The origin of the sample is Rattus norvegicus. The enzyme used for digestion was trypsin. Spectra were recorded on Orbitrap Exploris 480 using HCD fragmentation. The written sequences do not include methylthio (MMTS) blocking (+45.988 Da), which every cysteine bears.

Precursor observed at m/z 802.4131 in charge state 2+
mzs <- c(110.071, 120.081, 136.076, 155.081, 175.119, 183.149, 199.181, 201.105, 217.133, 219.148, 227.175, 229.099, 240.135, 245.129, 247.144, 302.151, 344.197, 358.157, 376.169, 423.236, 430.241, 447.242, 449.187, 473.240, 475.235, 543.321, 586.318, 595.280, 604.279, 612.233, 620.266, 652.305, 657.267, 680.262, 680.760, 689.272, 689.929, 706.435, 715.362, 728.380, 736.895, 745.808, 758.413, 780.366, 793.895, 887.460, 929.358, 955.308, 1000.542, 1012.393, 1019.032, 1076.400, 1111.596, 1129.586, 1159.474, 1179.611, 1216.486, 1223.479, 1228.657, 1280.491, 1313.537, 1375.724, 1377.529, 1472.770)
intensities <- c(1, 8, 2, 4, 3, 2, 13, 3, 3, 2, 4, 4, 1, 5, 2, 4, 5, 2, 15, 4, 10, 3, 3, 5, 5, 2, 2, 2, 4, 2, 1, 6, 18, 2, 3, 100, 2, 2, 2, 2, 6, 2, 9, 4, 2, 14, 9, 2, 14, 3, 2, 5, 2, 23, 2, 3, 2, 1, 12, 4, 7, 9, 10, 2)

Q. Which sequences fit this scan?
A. MPFVELETNLPASR (confidence 99%)

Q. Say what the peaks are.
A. imm(F) = 120.081 | y1 = 175.119 | a2 = 201.105 | b2 = 229.099 | y2-17 = 245.129 | int PFV = 344.197 | b3-18 = 358.157 | b3 = 376.169 | y4 = 430.241 | a4 = 447.242 | int PFVE = 473.240 | b4 = 475.235 | y5 = 543.321 | b5 = 604.279 | int PFVELE = 715.362 | y13-17^2 = 728.380 | y13^2 = 736.895 | y7 = 758.413 | precursor-17^2 = 793.895 | y8 = 887.460 | y9 = 1000.542 | y10 = 1129.586 | y11 = 1228.657 | y12 = 1375.724 | y13 = 1472.770
Another precursor seems to contribute: IIPGFM[+15.9949]CQGGDFTR [z=2] - b2 = 227.175 | y3 = 423.236 | y5 = 595.280 | y6 = 652.305 | y7 = 780.366 | y8 = 929.358 | y9 = 1076.400 | y11 = 1280.491